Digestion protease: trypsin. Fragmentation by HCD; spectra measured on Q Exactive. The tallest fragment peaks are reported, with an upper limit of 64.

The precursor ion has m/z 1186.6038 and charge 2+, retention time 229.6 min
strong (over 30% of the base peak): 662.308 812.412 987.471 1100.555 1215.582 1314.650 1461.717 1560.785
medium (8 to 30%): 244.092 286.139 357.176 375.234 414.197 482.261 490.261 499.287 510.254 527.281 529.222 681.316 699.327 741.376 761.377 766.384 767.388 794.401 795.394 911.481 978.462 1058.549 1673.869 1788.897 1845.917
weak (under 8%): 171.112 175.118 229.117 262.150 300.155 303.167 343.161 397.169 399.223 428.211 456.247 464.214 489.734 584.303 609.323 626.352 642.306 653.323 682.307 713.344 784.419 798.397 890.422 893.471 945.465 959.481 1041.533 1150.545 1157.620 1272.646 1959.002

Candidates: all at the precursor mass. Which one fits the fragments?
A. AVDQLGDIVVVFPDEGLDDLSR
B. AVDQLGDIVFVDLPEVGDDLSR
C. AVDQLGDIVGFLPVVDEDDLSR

B, i.e. AVDQLGDIVFVDLPEVGDDLSR. b and y ions matched in the spectrum: 18 for A, 28 for B and 18 for C.

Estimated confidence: 99%
Labelled peaks: 175.118 (y1); 262.150 (y2); 375.234 (y3); 490.261 (y4); 662.308 (y6); 761.377 (y7); 890.422 (y8); 987.471 (y9); 1100.555 (y10); 1215.582 (y11); 1314.650 (y12); 1461.717 (y13); 1560.785 (y14); 1673.869 (y15); 1788.897 (y16); 1845.917 (y17); 1959.002 (y18); 171.112 (b2); 286.139 (b3); 414.197 (b4); 527.281 (b5); 584.303 (b6); 699.327 (b7); 812.412 (b8); 911.481 (b9); 1058.549 (b10); 1157.620 (b11); 1272.646 (b12); 397.169 (b4-NH3); 510.254 (b5-NH3); 681.316 (b7-H2O); 682.307 (b7-NH3); 794.401 (b8-H2O); 893.471 (b9-H2O); 499.287 (a5); 784.419 (a8); 229.117 (DI internal); 244.092 (DQ internal); 343.161 (VDQ internal); 357.176 (DQL internal); 399.223 (LGDI internal); 456.247 (VDQL internal)